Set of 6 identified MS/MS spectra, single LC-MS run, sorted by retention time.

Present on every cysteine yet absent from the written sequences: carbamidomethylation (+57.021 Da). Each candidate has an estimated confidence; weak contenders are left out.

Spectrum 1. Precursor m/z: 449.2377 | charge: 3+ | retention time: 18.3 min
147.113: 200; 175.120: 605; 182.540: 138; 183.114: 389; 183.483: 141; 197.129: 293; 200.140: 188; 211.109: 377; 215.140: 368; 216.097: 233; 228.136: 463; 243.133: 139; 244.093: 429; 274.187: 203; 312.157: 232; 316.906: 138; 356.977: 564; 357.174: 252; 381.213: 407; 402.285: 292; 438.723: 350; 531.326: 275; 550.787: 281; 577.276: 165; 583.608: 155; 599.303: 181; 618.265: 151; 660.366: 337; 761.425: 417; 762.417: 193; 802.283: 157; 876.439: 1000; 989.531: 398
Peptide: LNEIDTEEVKR (0.99)
Identified fragments: 876.439 y7 | 175.120 y1 | 228.136 b2 | 244.093 internal NE | 761.425 y6 | 381.213 y6 2+ | 989.531 y8 | 211.109 b2-NH3 | 215.140 internal EI-CO | 438.723 y7 2+ | 660.366 y5 | 402.285 y3 | 550.787 y9-H2O 2+ | 531.326 y4 | 357.174 b3 | 216.097 internal NE-CO | 200.140 a2 | 243.133 internal EI

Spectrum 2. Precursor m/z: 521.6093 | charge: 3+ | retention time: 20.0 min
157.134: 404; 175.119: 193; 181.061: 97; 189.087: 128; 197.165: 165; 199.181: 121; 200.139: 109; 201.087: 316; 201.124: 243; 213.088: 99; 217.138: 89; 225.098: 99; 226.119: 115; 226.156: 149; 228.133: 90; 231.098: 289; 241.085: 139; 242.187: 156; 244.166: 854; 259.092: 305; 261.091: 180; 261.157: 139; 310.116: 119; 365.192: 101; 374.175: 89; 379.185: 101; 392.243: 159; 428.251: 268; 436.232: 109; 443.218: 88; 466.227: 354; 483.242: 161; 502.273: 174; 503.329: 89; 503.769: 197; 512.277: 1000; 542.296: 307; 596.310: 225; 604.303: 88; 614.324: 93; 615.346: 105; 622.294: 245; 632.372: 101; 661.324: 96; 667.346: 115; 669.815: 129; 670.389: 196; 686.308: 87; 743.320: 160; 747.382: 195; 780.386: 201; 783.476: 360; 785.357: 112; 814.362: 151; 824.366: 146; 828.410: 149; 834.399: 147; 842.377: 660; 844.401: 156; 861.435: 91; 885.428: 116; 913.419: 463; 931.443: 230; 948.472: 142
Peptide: KIMELSNDEDKIK (0.99)
Identified fragments: 466.227 b8 2+ | 931.443 b8 | 747.382 y6 | 502.273 b4 | 242.187 b2 | 844.401 y7-NH3 | 948.472 y8 | 615.346 b5 | 632.372 y5 | 365.192 y6-H2O 2+ | 661.324 y11 2+ | 861.435 y7 | 503.329 y4

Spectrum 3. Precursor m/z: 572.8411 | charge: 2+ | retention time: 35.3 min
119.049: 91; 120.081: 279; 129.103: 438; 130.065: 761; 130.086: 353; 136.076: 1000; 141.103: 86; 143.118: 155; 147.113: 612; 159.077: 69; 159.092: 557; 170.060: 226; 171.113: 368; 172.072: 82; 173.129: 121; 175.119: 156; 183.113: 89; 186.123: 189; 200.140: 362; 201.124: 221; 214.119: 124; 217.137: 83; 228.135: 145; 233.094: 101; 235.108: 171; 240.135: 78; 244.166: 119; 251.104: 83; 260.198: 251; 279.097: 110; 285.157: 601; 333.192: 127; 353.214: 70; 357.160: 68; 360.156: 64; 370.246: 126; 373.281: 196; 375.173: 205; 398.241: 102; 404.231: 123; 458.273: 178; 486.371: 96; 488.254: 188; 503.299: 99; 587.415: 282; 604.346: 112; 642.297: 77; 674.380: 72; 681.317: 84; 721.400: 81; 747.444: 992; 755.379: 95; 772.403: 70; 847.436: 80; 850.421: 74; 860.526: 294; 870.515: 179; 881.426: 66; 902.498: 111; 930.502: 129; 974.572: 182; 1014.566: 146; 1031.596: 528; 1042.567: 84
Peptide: LGNICTLLLK (0.99)
Identified fragments: 747.444 y6 | 147.113 y1 | 285.157 b3 | 1031.596 y9 | 129.103 y1-H2O | 171.113 b2 | 200.140 internal NI-CO | 130.086 y1-NH3 | 860.526 y7 | 587.415 y5 | 260.198 y2 | 375.173 internal ICT | 373.281 y3 | 488.254 internal ICTL | 974.572 y8 | 143.118 a2 | 1014.566 y9-NH3 | 228.135 internal NI | 370.246 a4 | 398.241 b4 | 486.371 y4 | 755.379 b7-NH3 | 172.072 internal GN | 642.297 b6-NH3 | 772.403 b7 | 357.160 internal ICT-H2O

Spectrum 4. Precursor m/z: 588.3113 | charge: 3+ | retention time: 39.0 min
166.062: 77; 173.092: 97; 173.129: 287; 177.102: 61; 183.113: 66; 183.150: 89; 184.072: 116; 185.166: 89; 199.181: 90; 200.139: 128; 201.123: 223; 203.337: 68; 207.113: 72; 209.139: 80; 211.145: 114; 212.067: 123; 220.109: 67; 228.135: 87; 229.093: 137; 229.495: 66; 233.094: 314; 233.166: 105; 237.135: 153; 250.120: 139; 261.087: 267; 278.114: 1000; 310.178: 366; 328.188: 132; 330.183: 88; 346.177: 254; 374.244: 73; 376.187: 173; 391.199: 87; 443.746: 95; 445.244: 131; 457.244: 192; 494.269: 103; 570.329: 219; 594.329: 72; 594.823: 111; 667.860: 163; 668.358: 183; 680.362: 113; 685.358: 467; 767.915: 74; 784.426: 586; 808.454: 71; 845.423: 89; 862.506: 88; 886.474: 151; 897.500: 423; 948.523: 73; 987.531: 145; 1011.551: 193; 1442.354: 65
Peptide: NNSLFSITHDFINLK (0.90)
Identified fragments: 668.358 y11 2+ M+1 | 667.860 y11 2+ | 886.474 y7 | 987.531 y8 | 229.093 b2 | 212.067 b2-NH3 | 494.269 y8 2+ | 443.746 y7 2+ | 767.915 y13 2+ | 374.244 y3 | 594.329 y10 2+
Likely co-fragmented peptide: YNIVDLFYK/2 at m/z 587.81, with 278.114 b2 | 310.178 y2 | 391.199 b3 | 457.244 y3 | 570.329 y4 | 685.358 y5 | 784.426 y6 | 1011.551 y8

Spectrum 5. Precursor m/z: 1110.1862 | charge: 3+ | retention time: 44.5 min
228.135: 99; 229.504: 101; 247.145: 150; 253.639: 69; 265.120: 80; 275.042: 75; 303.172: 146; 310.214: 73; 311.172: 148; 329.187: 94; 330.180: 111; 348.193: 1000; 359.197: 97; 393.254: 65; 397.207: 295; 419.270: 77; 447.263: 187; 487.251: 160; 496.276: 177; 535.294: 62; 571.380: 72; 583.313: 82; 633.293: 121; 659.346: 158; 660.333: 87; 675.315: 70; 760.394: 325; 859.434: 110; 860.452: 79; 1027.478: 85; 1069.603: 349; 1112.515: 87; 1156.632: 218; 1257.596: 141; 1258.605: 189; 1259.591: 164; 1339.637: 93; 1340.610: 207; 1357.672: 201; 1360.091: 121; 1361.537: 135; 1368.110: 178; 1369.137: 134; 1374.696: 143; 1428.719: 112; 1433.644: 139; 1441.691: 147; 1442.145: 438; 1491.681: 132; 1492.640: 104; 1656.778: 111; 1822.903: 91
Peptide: SLFVFGGTDNSEDHSDVFSMSPLVTYVSYK (0.90)
Identified fragments: 348.193 b3 | 1069.603 y9 | 760.394 y6 | 397.207 y3 | 1156.632 y10 | 1357.672 y12-NH3 | 447.263 b4 | 1368.110 y25 2+ | 496.276 y4 | 659.346 y5 | 247.145 internal FV | 1374.696 y12 | 330.180 b3-H2O | 859.434 y15-H2O 2+ | 1822.903 y16 | 265.120 internal TY | 419.270 a4 | 310.214 internal PLV | 535.294 y9 2+

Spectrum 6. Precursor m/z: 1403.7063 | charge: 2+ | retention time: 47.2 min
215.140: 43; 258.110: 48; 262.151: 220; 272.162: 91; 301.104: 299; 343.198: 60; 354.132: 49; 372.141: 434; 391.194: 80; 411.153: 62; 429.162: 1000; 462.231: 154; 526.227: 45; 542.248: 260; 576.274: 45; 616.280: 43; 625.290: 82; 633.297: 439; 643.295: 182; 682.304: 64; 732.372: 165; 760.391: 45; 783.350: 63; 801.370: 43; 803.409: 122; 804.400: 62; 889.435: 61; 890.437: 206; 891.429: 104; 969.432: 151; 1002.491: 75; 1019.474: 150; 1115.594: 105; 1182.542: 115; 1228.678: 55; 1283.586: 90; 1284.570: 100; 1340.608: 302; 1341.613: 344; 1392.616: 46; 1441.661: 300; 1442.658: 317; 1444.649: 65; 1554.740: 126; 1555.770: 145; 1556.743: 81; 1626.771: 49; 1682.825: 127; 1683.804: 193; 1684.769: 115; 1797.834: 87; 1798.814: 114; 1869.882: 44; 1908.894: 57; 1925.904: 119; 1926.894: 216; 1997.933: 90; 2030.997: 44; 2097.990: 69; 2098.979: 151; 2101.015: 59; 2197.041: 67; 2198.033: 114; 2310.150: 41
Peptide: ITGMMLEMDNSELLILLENEEQLK (0.90)
Identified fragments: 1115.594 y9 | 272.162 b3 | 1002.491 y8 | 889.435 y7 | 1228.678 y10 | 760.391 y6 | 2030.997 y17 | 215.140 b2

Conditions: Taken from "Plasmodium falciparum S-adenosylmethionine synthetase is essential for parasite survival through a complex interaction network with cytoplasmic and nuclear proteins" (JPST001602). The sample: organism: Plasmodium falciparum; strain: NF54; extract: streptavidin pull-down of biotinylated proteins; method: nanoLC-MS/MS Orbitrap Exploris 480 DDA positive mode. Digested with trypsin. Note that fragmentation was by HCD.